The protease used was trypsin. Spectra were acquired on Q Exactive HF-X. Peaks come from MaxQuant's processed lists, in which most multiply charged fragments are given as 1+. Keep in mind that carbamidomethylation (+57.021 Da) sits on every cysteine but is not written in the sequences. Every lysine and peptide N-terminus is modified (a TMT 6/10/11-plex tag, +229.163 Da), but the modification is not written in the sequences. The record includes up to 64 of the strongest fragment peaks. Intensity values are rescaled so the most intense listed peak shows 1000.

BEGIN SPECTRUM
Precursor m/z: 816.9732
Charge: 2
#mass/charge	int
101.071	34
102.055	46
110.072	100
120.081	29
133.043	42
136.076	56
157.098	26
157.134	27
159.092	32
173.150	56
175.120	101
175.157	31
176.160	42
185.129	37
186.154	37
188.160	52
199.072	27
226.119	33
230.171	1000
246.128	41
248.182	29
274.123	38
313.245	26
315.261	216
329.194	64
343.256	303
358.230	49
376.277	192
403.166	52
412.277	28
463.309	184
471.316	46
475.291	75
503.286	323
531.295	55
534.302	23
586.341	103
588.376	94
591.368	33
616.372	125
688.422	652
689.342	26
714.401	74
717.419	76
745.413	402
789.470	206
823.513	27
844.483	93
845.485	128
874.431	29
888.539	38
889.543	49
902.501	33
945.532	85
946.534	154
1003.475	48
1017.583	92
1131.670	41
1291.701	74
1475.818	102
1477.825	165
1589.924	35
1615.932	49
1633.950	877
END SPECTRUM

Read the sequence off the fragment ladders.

Precursor neutral mass is 1631.932 Da (m/z 816.9732, charge state 2+).

y ions, from the C-terminus, starting at water plus a proton (19.018):
y1 376.277: +357.259 = K(+229.16)
y2 463.309: +87.032 = S
y3 591.368: +128.059 = Q
y4 688.422: +97.054 = P
y5 789.470: +101.048 = T
y6 888.539: +99.069 = V
y7 1017.583: +129.044 = E
Going from the last y ion to the whole peptide (MH+): 615.36 = a gap of unknown composition

From a start of one proton (1.007), the b ions read from the N-terminal end:
b1 343.256: +342.249 = L/I with the terminal +229.16
b2 503.286: +160.030 = C(+57.02)
b3 616.372: +113.086 = L/I
b4 745.413: +129.041 = E
b5 844.483: +99.070 = V
b6 945.532: +101.049 = T

We match the spectrum to LCIEVTPQSK, calculated mass 1631.932 Da. The masses do not tell L from I, so that choice is not read from the ladders.

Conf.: 99%
Labelled peaks:
376.277 y1
463.309 y2
591.368 y3
688.422 y4
789.470 y5
888.539 y6
1017.583 y7
343.256 b1
503.286 b2
616.372 b3
745.413 b4
844.483 b5
945.532 b6
315.261 a1
475.291 a2
588.376 a3
717.419 a4
226.119 int(PQ)
246.128 int(CI-CO)
274.123 int(CI)
403.166 int(CIE)
101.071 imm Q
102.055 imm E
133.043 imm C(cam)
230.171 intact tag